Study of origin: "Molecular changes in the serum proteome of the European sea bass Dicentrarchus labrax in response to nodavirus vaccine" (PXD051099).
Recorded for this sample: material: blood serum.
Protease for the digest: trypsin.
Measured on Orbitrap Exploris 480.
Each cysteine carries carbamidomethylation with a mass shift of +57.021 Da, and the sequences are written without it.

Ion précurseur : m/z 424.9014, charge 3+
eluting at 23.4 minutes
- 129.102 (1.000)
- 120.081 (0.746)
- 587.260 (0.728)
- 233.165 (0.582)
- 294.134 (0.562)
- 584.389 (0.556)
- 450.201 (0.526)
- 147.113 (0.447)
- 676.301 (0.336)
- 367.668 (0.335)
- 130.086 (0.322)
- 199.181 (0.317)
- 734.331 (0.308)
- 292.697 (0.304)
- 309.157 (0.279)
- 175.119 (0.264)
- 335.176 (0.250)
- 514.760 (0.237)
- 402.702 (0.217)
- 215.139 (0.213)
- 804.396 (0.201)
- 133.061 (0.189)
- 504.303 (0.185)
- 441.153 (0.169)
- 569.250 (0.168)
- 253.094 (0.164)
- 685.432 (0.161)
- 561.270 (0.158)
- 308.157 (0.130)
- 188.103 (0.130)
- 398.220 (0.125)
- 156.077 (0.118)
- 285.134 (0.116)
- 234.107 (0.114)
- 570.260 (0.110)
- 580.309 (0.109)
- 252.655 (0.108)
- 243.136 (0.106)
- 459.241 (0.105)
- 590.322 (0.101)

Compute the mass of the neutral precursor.
By the relation M = (m/z − 1.00728) × 3, M is 1271.682 Da.

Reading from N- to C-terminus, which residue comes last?
R = arginine.

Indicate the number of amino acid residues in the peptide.
11 residues in total.

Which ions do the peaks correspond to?
175.119 is y1 +R; 561.270 is y5; 676.301 is y6 +D; 804.396 is y7 +K; 402.702 is y7++; 459.241 is y8++ +I; 580.309 is y10++ +IE; 514.760 is y9-H2O++; 199.181 is a2

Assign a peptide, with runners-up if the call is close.
IIEIKDANSNR
Assignment confidence: 99%